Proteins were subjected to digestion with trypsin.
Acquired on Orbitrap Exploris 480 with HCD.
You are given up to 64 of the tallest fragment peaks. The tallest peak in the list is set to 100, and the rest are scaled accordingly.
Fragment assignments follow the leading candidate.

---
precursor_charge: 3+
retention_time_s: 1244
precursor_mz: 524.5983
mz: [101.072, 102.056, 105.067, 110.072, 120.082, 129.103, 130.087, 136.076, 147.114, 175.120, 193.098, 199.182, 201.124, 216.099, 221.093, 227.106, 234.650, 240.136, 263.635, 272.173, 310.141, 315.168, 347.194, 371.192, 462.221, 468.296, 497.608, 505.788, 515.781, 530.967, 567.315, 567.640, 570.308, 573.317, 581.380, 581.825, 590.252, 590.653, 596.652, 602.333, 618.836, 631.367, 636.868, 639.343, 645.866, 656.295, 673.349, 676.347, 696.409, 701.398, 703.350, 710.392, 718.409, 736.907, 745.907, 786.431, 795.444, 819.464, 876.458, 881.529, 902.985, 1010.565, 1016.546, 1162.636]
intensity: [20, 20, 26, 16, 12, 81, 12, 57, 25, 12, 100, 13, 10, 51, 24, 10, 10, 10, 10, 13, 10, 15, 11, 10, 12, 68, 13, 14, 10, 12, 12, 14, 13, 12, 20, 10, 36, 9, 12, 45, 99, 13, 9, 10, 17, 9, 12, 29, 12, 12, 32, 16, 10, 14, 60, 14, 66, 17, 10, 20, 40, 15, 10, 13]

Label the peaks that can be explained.
175.120 -> y1 | 272.173 -> y2 | 468.296 -> y4 | 234.650 -> y4 2+ | 581.380 -> y5 | 696.409 -> y6 | 881.529 -> y8 | 1010.565 -> y9 | 505.788 -> y9 2+ | 570.308 -> y10 2+ | 618.836 -> y11 2+ | 676.347 -> y12 2+ | 221.093 -> b2 | 193.098 -> a2 | 315.168 -> internal EGK | 656.295 -> internal PEEGKD | 102.056 -> imm(E) | 136.076 -> imm(Y)

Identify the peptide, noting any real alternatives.
GYDPEEGKDIPVPR
ID confidence: 0.99

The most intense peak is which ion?
Assignment for m/z 193.098: a2, i.e. the first 2 residues (GY), charge 1+, minus CO.

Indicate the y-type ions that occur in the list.
y1, y2, y4, y5, y6, y8, y9, y10, y11 and y12.